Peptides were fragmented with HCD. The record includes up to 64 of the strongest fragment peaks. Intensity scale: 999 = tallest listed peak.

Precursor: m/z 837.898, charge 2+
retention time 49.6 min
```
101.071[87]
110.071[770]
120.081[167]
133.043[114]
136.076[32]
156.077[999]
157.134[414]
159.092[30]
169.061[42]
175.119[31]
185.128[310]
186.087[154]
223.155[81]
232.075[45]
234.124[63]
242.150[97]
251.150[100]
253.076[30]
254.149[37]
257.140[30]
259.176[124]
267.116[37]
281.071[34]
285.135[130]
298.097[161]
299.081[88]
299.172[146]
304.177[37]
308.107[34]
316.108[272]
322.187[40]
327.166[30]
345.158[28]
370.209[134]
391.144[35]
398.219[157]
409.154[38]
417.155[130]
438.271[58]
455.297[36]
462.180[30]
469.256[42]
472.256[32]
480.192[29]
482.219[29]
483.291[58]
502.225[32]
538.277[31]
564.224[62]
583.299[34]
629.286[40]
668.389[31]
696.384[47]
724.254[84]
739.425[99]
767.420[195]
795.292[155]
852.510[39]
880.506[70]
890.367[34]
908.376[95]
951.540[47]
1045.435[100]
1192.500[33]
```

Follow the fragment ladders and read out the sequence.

Precursor record: m/z 837.898 | charge 2+ | neutral mass 1673.781 Da.

y-ion series, C-terminus onward, starting at 19.018 (water plus a proton):
y1 156.077: +137.059 = H
y2 316.108: +160.031 = C(+57.02)
y3 417.155: +101.047 = T
y4 564.224: +147.069 = F
y5 724.254: +160.030 = C(+57.02)
y6 795.292: +71.038 = A
y7 908.376: +113.084 = L/I
y8 1045.435: +137.059 = H
y9 1192.500: +147.065 = F
Beyond the last y ion, up to the whole peptide (MH+): 482.29 = a gap of unknown composition

b series from the N-terminal end, starting value H+ (1.007):
b2 185.128: +184.121 = a gap that could be A + L/I
b3 242.150: +57.022 = G
b4 370.209: +128.059 = Q
b5 483.291: +113.082 = L/I
b7 767.420: +284.129 = a gap that could be F + H
b8 880.506: +113.086 = L/I
b9 951.540: +71.034 = A

Sequence with mass gaps: [184.121 Da]GQLFHLAC(cam)FTC(cam)H. Any L could be I.

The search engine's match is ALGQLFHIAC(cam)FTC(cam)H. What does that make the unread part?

AL weighs 184.121, for the gap of 184.121.
Peptide mass: 1673.781 Da (calculated).

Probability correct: 0.99
Fragment matches: y1 156.077, y2 316.108, y3 417.155, y4 564.224, y5 724.254, y6 795.292, y7 908.376, y8 1045.435, y9 1192.500, b2 185.128, b3 242.150, b4 370.209, b5 483.291, b7 767.420, b8 880.506, b9 951.540, y2-H2O 298.097, y7-H2O 890.367, a2 157.134, a5 455.297, a7 739.425, a8 852.510, internal GQ 186.087, internal HI-CO 223.155, internal AC(cam) 232.075, internal HI 251.150, internal FH-CO 257.140, internal FH 285.135, internal LGQ 299.172, internal C(cam)F 308.107, internal HIA 322.187, internal IAC(cam) 345.158, internal C(cam)FT-H2O 391.144, internal LFH 398.219, internal C(cam)FT 409.154, internal FHIA 469.256, internal AC(cam)FT 480.192, internal HIAC(cam) 482.219, imm Q 101.071, imm H 110.071, imm F 120.081, imm C(cam) 133.043